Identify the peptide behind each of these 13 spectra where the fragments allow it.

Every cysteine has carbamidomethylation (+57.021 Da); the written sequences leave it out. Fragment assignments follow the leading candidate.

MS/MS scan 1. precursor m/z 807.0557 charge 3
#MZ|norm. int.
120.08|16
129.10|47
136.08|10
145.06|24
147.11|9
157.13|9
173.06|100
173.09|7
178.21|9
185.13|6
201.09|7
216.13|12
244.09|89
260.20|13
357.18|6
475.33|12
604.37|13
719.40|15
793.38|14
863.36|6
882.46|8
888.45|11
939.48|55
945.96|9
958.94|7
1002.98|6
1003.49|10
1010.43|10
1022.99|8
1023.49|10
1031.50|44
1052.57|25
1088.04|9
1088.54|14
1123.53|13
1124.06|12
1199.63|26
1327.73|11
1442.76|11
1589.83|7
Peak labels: none
Top hit: none found

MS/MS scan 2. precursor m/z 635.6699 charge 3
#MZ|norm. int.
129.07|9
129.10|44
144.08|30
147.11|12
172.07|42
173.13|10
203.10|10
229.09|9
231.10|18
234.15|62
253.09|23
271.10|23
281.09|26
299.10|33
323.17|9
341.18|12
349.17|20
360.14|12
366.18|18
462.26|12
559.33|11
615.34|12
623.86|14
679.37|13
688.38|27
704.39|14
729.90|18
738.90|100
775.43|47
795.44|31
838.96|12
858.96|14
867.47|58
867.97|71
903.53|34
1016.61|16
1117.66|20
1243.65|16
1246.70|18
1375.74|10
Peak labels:
* 129.10 = y1-H2O
* 147.11 = y1
* 203.10 = internal TE-CO
* 231.10 = internal TE
* 234.15 = y2
* 349.17 = y3
* 360.14 = internal TEE
* 462.26 = y4
* 559.33 = y10++
* 615.34 = y11-NH3++
* 623.86 = y11++
* 679.37 = y12-H2O++
* 688.38 = y12++
* 704.39 = y6
* 729.90 = y13-H2O++
* 738.90 = y13++
* 775.43 = y7
* 795.44 = y14++
* 838.96 = y15++
* 867.47 = y16++
* 867.97 = y16++ iso1
* 903.53 = y8
* 1016.61 = y9
* 1117.66 = y10
* 1246.70 = y11
* 1375.74 = y12
Top hit: [Acetyl]-QGSITEETLKANKLDSK with an M+1 precursor, high, 90%; or [Acetyl]-Q[Deamidated]GSITEETLKANKLDSK, very low, 10%
Either deamidation, or the instrument picked a heavier isotope.
PTMs: acetylation on the N-terminus
Chemical formula: C80H138N22O31
Calculated monoisotopic mass: 1902.9898 Da

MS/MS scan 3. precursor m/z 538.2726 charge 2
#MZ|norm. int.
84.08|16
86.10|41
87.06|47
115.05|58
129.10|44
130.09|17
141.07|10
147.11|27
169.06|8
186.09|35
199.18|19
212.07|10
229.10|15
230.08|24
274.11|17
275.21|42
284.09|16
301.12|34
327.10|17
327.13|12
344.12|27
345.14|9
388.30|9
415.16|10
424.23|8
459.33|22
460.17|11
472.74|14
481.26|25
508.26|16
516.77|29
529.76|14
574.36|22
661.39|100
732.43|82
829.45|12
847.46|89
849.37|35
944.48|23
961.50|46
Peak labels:
* 84.08 = immonium K-NH3
* 86.10 = immonium L/I
* 87.06 = immonium N
* 129.10 = y1-H2O
* 130.09 = y1-NH3
* 147.11 = y1
* 230.08 = internal ND
* 274.11 = internal DAS
* 275.21 = y2
* 301.12 = internal NDA
* 345.14 = internal ASDA
* 388.30 = y3
* 424.23 = y8++
* 459.33 = y4
* 472.74 = y9-NH3++
* 481.26 = y9++
* 574.36 = y5
* 661.39 = y6
* 732.43 = y7
* 829.45 = y8-H2O
* 847.46 = y8
* 944.48 = y9-NH3
* 961.50 = y9
Top hit: [Acetyl]-ANDASDAIKK with an M+1 precursor, low, 60%; or [Acetyl]-AN[Deamidated]DASDAIKK, very low, 30%
Either deamidation, or the instrument picked a heavier isotope.

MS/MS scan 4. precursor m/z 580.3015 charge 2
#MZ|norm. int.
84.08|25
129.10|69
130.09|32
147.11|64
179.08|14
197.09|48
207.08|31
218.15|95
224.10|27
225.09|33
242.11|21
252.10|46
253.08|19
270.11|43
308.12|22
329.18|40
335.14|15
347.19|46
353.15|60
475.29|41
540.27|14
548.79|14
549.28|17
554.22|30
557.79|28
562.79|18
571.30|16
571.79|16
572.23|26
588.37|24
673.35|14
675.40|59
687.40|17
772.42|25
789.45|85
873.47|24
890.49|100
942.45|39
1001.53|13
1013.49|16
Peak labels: none
Top hit: no reliable match

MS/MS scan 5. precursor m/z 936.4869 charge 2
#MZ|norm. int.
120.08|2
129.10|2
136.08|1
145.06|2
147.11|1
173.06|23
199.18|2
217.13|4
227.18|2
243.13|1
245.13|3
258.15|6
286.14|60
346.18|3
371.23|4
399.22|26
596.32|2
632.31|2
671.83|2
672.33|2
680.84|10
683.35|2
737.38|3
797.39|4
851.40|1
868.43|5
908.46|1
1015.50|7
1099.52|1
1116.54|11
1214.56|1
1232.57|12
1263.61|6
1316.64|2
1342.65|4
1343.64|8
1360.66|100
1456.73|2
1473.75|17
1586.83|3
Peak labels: none
Top hit: none found

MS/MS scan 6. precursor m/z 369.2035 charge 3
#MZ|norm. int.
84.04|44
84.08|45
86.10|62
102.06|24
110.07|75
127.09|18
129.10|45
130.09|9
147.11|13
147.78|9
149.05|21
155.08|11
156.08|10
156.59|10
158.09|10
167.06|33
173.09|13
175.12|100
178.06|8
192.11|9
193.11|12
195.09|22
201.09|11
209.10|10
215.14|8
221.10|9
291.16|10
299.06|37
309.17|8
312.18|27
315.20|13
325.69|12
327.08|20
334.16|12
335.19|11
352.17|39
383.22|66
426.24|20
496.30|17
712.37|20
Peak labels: none
Top hit: none found

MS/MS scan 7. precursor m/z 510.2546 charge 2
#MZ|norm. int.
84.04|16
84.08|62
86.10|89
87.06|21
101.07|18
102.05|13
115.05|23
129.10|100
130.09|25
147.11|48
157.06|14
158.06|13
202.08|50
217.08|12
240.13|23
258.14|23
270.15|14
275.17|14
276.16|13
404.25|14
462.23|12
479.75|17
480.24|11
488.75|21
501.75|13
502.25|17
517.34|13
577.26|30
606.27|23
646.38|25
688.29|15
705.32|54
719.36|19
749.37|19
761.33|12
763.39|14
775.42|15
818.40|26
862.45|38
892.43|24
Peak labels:
* 84.04 = immonium E-H2O
* 84.08 = immonium K-NH3
* 86.10 = immonium L/I
* 87.06 = immonium N
* 102.05 = immonium E
* 129.10 = y1-H2O
* 130.09 = y1-NH3
* 147.11 = y1
* 157.06 = b1
* 258.14 = y2-H2O
* 276.16 = y2
* 404.25 = y3
* 517.34 = y4
* 646.38 = y5
* 775.42 = y6
* 862.45 = y7
Top hit: [Acetyl]-NSEELKEK with an M+1 precursor, high, 90%
PTMs: acetylation on the N-terminus
Chemical formula: C42H71N11O18
Calculated monoisotopic mass: 1017.4979 Da

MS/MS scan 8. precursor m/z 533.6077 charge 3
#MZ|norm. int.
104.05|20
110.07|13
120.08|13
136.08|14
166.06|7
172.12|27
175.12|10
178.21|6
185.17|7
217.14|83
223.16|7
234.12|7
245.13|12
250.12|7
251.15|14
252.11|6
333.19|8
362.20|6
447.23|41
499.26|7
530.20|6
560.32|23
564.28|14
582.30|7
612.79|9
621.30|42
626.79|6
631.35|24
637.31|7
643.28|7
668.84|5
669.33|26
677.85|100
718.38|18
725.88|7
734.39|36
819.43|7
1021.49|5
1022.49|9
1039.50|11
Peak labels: none
Top hit: unknown

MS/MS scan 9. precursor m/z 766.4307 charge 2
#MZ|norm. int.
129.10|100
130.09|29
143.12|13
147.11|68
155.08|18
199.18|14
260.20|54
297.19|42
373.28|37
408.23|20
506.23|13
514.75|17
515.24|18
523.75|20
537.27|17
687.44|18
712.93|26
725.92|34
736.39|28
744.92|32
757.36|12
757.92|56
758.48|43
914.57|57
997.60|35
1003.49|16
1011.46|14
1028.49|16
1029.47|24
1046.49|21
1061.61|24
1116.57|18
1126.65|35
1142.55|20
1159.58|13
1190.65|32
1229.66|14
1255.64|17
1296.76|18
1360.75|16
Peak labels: none
Top hit: none found

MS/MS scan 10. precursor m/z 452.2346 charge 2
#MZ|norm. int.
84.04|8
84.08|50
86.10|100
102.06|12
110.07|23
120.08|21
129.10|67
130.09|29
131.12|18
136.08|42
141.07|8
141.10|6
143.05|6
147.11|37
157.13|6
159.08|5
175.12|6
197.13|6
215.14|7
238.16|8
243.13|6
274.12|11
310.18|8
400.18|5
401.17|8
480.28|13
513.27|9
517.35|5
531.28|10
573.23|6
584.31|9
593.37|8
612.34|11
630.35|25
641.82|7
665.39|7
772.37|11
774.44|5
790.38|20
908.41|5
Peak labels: none
Top hit: no peptide assigned

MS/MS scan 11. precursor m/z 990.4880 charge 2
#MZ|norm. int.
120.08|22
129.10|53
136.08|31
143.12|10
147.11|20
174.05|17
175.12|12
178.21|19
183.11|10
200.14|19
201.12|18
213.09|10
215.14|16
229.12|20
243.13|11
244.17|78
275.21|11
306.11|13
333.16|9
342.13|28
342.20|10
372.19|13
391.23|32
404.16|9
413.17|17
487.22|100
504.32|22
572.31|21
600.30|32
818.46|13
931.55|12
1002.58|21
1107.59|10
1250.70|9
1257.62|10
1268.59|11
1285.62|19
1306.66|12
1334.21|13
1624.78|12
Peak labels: none
Top hit: unassigned

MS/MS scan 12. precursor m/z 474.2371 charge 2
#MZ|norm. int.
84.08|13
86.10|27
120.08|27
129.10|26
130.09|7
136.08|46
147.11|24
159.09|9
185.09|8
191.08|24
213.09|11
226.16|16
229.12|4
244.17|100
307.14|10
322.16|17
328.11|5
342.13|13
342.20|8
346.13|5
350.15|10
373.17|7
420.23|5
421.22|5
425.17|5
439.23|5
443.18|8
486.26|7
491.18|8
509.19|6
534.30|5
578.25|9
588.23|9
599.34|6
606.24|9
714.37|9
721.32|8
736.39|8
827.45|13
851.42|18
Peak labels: none
Top hit: no reliable match

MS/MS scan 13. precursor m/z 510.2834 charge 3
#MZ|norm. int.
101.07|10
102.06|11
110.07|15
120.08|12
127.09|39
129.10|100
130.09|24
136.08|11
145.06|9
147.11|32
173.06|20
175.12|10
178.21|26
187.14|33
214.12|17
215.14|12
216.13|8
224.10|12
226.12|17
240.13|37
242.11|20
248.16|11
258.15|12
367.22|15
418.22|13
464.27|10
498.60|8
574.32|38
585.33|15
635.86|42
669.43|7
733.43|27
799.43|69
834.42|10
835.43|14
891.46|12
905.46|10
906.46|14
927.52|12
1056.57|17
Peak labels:
* 101.07 = immonium Q
* 102.06 = a1
* 129.10 = y1-H2O
* 130.09 = y1-NH3
* 147.11 = y1
* 240.13 = b2-H2O
* 258.15 = b2
* 464.27 = y8++
* 574.32 = y5
* 585.33 = y10++
* 635.86 = y11++
* 799.43 = y7
* 927.52 = y8
* 1056.57 = y9
Top hit: [Acetyl]-SKTIEKPQPTTQK with an M+1 precursor, very high, 99%
PTMs: acetylation on the N-terminus
Chemical formula: C66H114N18O23
Calculated monoisotopic mass: 1526.8304 Da

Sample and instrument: The sample was obtained from Borreliella burgdorferi.